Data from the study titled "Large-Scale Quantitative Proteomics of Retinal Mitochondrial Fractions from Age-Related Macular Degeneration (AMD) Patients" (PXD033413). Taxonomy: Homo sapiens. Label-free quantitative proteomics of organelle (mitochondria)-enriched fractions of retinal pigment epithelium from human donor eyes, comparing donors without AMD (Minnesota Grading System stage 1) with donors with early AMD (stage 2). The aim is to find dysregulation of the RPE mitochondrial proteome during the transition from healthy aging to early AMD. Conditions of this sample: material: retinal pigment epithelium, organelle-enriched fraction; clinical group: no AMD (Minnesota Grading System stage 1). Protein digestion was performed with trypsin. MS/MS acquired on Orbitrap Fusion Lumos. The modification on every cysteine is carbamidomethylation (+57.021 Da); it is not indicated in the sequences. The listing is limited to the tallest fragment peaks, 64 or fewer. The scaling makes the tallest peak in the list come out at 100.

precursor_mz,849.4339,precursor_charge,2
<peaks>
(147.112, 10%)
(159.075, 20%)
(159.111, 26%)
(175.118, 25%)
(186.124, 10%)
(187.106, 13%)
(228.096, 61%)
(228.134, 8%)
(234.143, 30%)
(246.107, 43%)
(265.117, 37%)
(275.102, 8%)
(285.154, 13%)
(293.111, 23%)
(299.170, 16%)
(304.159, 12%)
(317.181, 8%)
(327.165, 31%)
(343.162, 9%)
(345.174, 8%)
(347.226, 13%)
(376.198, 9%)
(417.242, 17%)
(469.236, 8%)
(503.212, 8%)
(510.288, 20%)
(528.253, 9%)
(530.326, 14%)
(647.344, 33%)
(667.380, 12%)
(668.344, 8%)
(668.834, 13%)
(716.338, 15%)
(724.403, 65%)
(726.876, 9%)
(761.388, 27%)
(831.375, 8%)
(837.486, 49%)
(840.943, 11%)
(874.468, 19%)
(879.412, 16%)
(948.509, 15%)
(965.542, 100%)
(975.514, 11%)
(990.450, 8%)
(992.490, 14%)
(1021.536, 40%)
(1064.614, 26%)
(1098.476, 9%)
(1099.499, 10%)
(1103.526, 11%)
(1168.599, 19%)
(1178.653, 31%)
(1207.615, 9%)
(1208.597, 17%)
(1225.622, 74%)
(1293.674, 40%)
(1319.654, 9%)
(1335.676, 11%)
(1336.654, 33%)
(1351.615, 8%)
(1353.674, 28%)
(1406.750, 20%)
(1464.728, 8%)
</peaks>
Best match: SASVQGFFLNHYLSK
Reliability: very strong, 99%
Calculated mass: 1696.8573 Da
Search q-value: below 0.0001
Protein match: Prostaglandin reductase 3 (PTGR3, Q8N4Q0)
Protein's organism: Homo sapiens
Neutral mass: 1696.853 Da
Residues the ladder does not order: S1-A2
Labelled peaks: y1 147.112, b2 159.075, int(SV-CO) 159.111, int(SV) 187.106, b3-H2O 228.096, int(VQ) 228.134, y2 234.143, b3 246.107, int(VQG) 285.154, a4 317.181, b4-H2O 327.165, b4 345.174, y3 347.226, y4 510.288, int(LNHY) 528.253, y5 647.344, y11-H2O^2 668.344, y11-NH3^2 668.834, y12^2 726.876, y6 761.388, y7 874.468, y8 1021.536, y9 1168.599, y10-H2O 1207.615, y10-NH3 1208.597, y10 1225.622, y11-H2O 1335.676, y11-NH3 1336.654, y11 1353.674, b13 1464.728